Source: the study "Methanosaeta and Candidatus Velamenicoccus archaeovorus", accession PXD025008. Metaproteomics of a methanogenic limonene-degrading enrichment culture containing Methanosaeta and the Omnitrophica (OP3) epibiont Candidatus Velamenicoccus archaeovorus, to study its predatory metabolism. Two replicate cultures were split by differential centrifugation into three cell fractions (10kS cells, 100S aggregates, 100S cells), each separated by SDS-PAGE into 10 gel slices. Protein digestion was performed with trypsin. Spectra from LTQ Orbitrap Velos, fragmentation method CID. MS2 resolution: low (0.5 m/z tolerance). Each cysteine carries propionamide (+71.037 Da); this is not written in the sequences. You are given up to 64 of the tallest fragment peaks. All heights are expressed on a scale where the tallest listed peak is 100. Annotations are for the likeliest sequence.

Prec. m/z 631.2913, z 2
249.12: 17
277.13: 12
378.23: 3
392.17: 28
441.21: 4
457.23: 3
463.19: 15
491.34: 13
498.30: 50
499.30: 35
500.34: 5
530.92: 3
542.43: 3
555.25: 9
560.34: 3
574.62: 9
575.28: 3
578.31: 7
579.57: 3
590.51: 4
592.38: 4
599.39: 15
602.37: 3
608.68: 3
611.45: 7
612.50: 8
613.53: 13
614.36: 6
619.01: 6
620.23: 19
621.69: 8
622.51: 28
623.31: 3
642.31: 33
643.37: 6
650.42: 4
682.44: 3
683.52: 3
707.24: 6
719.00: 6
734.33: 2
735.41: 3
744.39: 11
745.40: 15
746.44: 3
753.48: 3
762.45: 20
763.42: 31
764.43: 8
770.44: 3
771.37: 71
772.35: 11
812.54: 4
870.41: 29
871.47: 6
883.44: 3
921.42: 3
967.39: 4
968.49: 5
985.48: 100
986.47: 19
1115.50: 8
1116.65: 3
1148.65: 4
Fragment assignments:
m/z 441.21: y3 +FM(ox)K
m/z 555.25: y4 +N
m/z 642.31: y5 +S
m/z 771.37: y6 +E
m/z 870.41: y7 +V
m/z 985.48: y8 +D
m/z 1148.65: y9 +Y
m/z 574.62: y9^2
m/z 277.13: b2 +LY
m/z 392.17: b3 +D
m/z 491.34: b4 +V
m/z 620.23: b5 +E
m/z 707.24: b6 +S
m/z 968.49: b8 +NF
m/z 1115.50: b9 +M(ox)
m/z 967.39: y8-H2O
m/z 602.37: b5-H2O
m/z 249.12: a2
m/z 463.19: a4
m/z 622.51: precursor-H2O^2
m/z 643.37: y5 13C
m/z 772.35: y6 13C
m/z 871.47: y7 13C
m/z 986.47: y8 13C
m/z 1116.65: b9 13C
Assignment: LYDVESNFM(ox)K
How sure: very strong, 99%
Lower-ranked matches: none found
Theoretical neutral mass: 1260.5696 Da
Mass error: -1.3 ppm
Bonds covered: 9 of 9
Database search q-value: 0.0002
Stretches of unproven order: none